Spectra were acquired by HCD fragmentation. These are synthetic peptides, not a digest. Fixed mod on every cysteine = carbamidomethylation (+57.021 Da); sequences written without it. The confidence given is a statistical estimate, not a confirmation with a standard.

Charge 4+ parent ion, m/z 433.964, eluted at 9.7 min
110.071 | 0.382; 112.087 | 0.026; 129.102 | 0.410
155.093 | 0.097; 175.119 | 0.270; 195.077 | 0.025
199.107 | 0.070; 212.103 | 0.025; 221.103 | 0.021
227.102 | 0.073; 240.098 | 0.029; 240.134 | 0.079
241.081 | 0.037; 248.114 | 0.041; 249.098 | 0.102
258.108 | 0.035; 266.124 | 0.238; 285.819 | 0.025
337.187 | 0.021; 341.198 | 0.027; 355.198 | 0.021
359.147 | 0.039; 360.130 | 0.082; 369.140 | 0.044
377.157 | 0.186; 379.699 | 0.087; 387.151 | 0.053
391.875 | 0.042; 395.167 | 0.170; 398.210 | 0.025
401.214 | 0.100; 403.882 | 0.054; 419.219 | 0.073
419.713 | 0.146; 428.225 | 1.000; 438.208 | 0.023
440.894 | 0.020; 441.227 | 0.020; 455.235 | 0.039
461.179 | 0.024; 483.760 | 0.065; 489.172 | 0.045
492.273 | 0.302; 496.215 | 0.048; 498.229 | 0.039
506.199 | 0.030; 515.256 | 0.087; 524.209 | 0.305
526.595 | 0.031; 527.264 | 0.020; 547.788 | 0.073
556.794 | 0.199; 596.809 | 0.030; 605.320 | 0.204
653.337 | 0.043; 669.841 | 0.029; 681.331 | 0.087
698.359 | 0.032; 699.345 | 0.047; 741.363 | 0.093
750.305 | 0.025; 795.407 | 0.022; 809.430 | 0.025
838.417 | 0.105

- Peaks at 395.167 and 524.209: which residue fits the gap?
  Between the peaks lies a gap of 129.042, matching glutamate (E), for which the residue mass is 129.043.

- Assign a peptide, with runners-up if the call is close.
  HQEEPEKPSRNPER (confidence 99%)

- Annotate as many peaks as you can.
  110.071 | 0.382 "imm(H)"; 112.087 | 0.026 "imm(R-NH3)"; 129.102 | 0.410 "?"
155.093 | 0.097 "?"; 175.119 | 0.270 "y1"; 195.077 | 0.025 "?"
199.107 | 0.070 "internal EP-CO"; 212.103 | 0.025 "internal NP"; 221.103 | 0.021 "?"
227.102 | 0.073 "internal EP"; 240.098 | 0.029 "internal QE-H2O"; 240.134 | 0.079 "?"
241.081 | 0.037 "?"; 248.114 | 0.041 "b2-H2O"; 249.098 | 0.102 "b2-NH3"
258.108 | 0.035 "internal QE"; 266.124 | 0.238 "b2"; 285.819 | 0.025 "y7+++"
337.187 | 0.021 "internal PEK-H2O"; 341.198 | 0.027 "?"; 355.198 | 0.021 "internal PEK"
359.147 | 0.039 "?"; 360.130 | 0.082 "?"; 369.140 | 0.044 "internal QEE-H2O"
377.157 | 0.186 "b3-H2O"; 379.699 | 0.087 "y6++"; 387.151 | 0.053 "internal QEE"
391.875 | 0.042 "?"; 395.167 | 0.170 "b3"; 398.210 | 0.025 "?"
401.214 | 0.100 "y3"; 403.882 | 0.054 "y10+++"; 419.219 | 0.073 "y7-H2O++"
419.713 | 0.146 "y7-NH3++"; 428.225 | 1.000 "y7++"; 438.208 | 0.023 "?"
440.894 | 0.020 "?"; 441.227 | 0.020 "?"; 455.235 | 0.039 "internal PSRN"
461.179 | 0.024 "?"; 483.760 | 0.065 "y8-NH3++"; 489.172 | 0.045 "?"
492.273 | 0.302 "y8++"; 496.215 | 0.048 "a4"; 498.229 | 0.039 "y4-NH3"
506.199 | 0.030 "b4-H2O"; 515.256 | 0.087 "y4"; 524.209 | 0.305 "b4"
526.595 | 0.031 "?"; 527.264 | 0.020 "?"; 547.788 | 0.073 "y9-H2O++"
556.794 | 0.199 "y9++"; 596.809 | 0.030 "y10-NH3++"; 605.320 | 0.204 "y10++"
653.337 | 0.043 "?"; 669.841 | 0.029 "y11++"; 681.331 | 0.087 "internal PSRNPE"
698.359 | 0.032 "?"; 699.345 | 0.047 "?"; 741.363 | 0.093 "y6-NH3"
750.305 | 0.025 "b6"; 795.407 | 0.022 "?"; 809.430 | 0.025 "?"
838.417 | 0.105 "y7-NH3"

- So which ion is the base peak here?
  The m/z 428.225 peak is y7++, meaning the last 7 residues (PSRNPER), charge 2+.

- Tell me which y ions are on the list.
  y1, y3, y4, y6, y7, y8, y9, y10 and y11.